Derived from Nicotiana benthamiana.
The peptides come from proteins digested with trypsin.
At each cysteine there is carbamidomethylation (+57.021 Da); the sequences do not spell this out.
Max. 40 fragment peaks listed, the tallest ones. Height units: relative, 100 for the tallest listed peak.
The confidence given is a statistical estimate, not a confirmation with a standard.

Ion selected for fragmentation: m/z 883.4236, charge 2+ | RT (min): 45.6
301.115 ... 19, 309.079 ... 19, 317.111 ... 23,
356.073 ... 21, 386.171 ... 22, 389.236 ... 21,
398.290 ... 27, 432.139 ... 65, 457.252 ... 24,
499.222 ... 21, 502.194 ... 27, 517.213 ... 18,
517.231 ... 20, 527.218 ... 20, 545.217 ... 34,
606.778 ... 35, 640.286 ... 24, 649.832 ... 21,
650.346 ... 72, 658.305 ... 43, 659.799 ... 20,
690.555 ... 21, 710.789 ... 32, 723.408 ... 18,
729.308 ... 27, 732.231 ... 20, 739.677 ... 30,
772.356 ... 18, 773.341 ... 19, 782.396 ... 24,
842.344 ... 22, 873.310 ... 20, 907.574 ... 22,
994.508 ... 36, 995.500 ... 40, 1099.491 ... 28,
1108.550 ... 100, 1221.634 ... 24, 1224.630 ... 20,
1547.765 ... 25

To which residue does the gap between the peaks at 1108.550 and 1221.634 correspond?
The spacing comes out at 113.084. That corresponds to leucine or isoleucine (L/I), residue mass 113.084.

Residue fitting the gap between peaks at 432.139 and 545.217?
The step is 113.078; leucine or isoleucine (L/I) has residue mass 113.084 and matches it.

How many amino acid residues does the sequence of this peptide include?
Length: 15 residues.

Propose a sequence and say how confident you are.
DSNDILNSWAFNLEK [very strong]

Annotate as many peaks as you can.
b3 = 317.111; y3 = 389.236; b4 = 432.139; a5 = 517.231; b5-18 = 527.218; b5 = 545.217; b6-18 = 640.286; y5 = 650.346; b6 = 658.305; b7 = 772.356; y13^2 = 782.396; b8-17 = 842.344; y8 = 994.508; b10-17 = 1099.491; y9 = 1108.550; y10 = 1221.634

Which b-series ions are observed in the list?
b3, b4, b5, b6 and b7.